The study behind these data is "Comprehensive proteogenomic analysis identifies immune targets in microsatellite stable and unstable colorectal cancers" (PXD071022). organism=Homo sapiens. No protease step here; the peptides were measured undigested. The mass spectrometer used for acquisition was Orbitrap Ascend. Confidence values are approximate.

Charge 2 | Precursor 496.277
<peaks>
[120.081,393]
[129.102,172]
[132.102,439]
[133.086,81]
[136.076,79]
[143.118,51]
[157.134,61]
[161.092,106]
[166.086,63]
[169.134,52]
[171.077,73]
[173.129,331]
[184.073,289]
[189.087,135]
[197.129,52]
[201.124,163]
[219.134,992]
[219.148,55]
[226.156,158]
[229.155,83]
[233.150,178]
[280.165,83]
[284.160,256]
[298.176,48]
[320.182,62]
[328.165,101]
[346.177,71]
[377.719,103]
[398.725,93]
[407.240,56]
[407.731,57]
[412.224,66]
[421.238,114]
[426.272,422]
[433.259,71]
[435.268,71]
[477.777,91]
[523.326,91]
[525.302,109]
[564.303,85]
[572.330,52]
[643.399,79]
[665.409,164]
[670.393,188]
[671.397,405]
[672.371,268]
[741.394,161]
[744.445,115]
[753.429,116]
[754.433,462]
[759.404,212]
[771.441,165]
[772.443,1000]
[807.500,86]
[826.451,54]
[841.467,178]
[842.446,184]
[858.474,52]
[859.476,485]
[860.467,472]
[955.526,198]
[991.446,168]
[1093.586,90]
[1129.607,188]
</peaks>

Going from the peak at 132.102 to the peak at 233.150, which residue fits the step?
Peak-to-peak difference 101.048; matches threonine (T), residue mass 101.048.

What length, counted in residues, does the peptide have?
It contains 9 residues.

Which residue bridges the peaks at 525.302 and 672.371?
The residue matching the gap of 147.069 is phenylalanine (F), residue mass 147.068.

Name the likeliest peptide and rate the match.
  KPADIFSTL, 0.99

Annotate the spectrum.
120.081: Imm-F, 132.102: y1+, 226.156: b2+, 233.150: y2+, 280.165: b3-NH3+, 320.182: y3+, 412.224: b4+, 525.302: b5+, 672.371: b6+, 741.394: b7-H2O+, 759.404: b7+, 842.446: b8-H2O+
Further peaks fit a co-eluting peptide: KPSLPFTSL [z=2] - 219.134: y2+, 426.272: b4+, 523.326: b5+, 564.303: y5+, 670.393: b6+, 771.441: b7+, 858.474: b8+